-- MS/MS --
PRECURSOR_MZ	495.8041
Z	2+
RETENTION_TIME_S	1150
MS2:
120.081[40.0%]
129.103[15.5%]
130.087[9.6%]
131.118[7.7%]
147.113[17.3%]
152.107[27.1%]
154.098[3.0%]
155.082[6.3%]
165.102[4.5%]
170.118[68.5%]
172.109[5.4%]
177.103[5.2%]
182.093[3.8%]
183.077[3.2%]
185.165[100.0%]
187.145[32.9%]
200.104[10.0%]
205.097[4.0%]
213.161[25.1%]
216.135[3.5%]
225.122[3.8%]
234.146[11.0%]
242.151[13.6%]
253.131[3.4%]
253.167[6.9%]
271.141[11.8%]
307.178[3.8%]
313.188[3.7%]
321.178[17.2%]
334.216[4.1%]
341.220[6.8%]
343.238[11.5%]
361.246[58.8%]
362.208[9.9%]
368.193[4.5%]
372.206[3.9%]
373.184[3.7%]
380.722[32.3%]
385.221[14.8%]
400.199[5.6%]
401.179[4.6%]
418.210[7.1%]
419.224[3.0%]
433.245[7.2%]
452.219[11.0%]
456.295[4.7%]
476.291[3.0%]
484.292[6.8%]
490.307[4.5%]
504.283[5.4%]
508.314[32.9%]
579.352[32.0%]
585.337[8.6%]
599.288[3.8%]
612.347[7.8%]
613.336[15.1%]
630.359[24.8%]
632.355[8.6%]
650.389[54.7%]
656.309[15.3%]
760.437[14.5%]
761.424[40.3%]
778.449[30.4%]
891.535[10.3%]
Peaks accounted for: {"147.11": "y1", "361.25": "y2", "508.31": "y3", "579.35": "y4", "650.39": "y5", "778.45": "y6", "891.54": "y7", "213.16": "b2", "341.22": "b3", "630.36": "b6", "129.10": "y1-H2O", "130.09": "y1-NH3", "343.24": "y2-H2O", "490.31": "y3-H2O", "761.42": "y6-NH3", "612.35": "b6-H2O", "613.34": "b6-NH3", "185.17": "a2", "172.11": "QA-CO internal", "200.10": "QA internal", "242.15": "LQ internal", "271.14": "QAA internal", "313.19": "LQA internal", "334.22": "FK[+86.0368]-CO internal", "362.21": "FK[+86.0368] internal", "418.21": "QAAF internal", "433.25": "AFK[+86.0368] internal", "504.28": "AAFK[+86.0368] internal", "120.08": "F immonium"}
Top candidate: VLQAAFK[+86.0368]K (90%)
Mods: hydroxyisobutyrylation on K7; Molecular formula: C47H79N11O12; Matched intensity: 63%; Bonds covered: 7 of 7; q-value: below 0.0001; From protein: Microtubule-associated protein RP/EB family member 3 (Mapre3, Q6PER3); Residues: 77-84; Observed mass: 989.594 Da; Residues the ladder does not order: none

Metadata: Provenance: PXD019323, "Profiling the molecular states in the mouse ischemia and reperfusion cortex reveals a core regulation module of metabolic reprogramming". The sample was taken from Mus musculus. Digestion of the proteins employed trypsin. Instrument used: Q Exactive Plus. Fragmentation used: HCD.